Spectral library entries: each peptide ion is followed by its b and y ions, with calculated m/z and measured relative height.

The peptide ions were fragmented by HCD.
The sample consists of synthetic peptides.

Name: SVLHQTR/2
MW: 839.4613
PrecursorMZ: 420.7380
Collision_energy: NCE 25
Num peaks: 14
175.119 4 y1+
187.108 38 b2+
271.146 50 y4++
276.167 7 y2+
300.192 5 b3+
327.688 100 y5++
377.222 11 y6++
404.225 34 y3+
437.251 6 b4+
541.284 75 y4+
565.309 3 b5+
654.368 78 y5+
666.357 1 b6+
753.437 1 y6+

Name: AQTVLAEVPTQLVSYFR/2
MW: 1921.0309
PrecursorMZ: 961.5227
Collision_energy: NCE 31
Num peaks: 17
175.119 3 y1+
200.103 7 b2+
301.151 11 b3+
400.219 7 b4+
513.303 4 b5+
572.283 8 y4+
584.340 3 b6+
671.351 3 y5+
713.383 7 b7+
784.435 4 y6+
812.451 3 b8+
1110.594 100 y9+
1209.663 23 y10+
1338.705 27 y11+
1409.742 35 y12+
1522.826 23 y13+
1621.895 4 y14+

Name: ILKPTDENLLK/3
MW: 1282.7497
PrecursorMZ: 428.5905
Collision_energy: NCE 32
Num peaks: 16
147.113 19 y1+
227.175 4 b2+
260.197 12 y2+
373.281 5 y3+
456.245 4 b8++
465.251 38 y8++
487.324 9 y4+
529.298 17 y9++
585.840 1 y10++
616.366 9 y5+
731.393 10 y6+
797.440 2 b7+
832.441 17 y7+
911.483 14 b8+
929.494 100 y8+
1024.567 1 b9+

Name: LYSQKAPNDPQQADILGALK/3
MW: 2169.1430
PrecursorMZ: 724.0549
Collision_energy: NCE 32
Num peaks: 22
147.113 37 y1+
260.197 26 y2+
277.155 73 b2+
364.187 13 b3+
388.255 63 y4+
492.245 8 b4+
501.340 37 y5+
577.332 73 y11++
614.424 38 y6+
620.340 10 b5+
691.377 63 b6+
729.451 56 y7+
740.394 11 y14++
775.912 9 y15++
800.488 100 y8+
902.473 19 b8+
928.546 84 y9+
947.505 30 y18++
1017.500 47 b9+
1056.605 8 y10+
1153.658 82 y11+
1479.780 21 y14+

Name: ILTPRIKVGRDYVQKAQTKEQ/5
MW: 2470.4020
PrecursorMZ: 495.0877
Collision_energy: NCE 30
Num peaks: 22
147.076 100 y1+
227.175 95 b2+
276.119 11 y2+
317.164 5 y5++
328.223 9 b3+
352.682 16 y6++
404.214 27 y3+
408.219 4 y10+++
416.730 24 y7++
480.759 5 y8++
505.262 84 y4+
530.293 7 y9++
593.323 27 y15+++
611.825 9 y10++
613.704 8 b16+++
633.320 82 y5+
669.338 12 y11++
704.357 94 y6+
715.403 30 y18+++
749.085 12 y19+++
820.486 9 b14++
832.452 20 y7+

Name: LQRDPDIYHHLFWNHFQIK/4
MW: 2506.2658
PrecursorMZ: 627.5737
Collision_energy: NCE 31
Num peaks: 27
147.113 52 y1+
242.150 9 b2+
260.197 11 y2+
486.756 9 y7++
513.278 65 b4+
535.324 30 y4+
594.979 29 y13+++
610.331 11 b5+
616.832 10 y9++
638.315 42 b10++
658.324 13 b15+++
672.383 12 y5+
685.362 47 y10++
694.857 29 b11++
707.346 15 b16+++
725.358 100 b6+
753.891 39 y11++
768.391 35 b12++
786.426 17 y6+
798.735 11 y18+++
835.423 16 y12++
838.442 30 b7+
891.965 10 y13++
918.452 30 b14++
972.505 11 y7+
1001.505 55 b8+
1119.573 13 y8+

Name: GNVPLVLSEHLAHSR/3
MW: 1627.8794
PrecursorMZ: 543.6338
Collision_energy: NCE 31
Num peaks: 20
172.072 60 b2+
175.119 8 y1+
262.151 5 y2+
271.140 11 b3+
360.699 4 y6++
399.210 7 y3+
425.220 1 y7++
468.736 11 y8++
470.247 16 y4+
525.278 27 y9++
574.812 39 y10++
583.331 10 y5+
631.354 28 y11++
679.881 100 y12++
720.390 15 y6+
729.415 4 y13++
849.433 8 y7+
936.465 27 y8+
1049.549 18 y9+
1148.617 9 y10+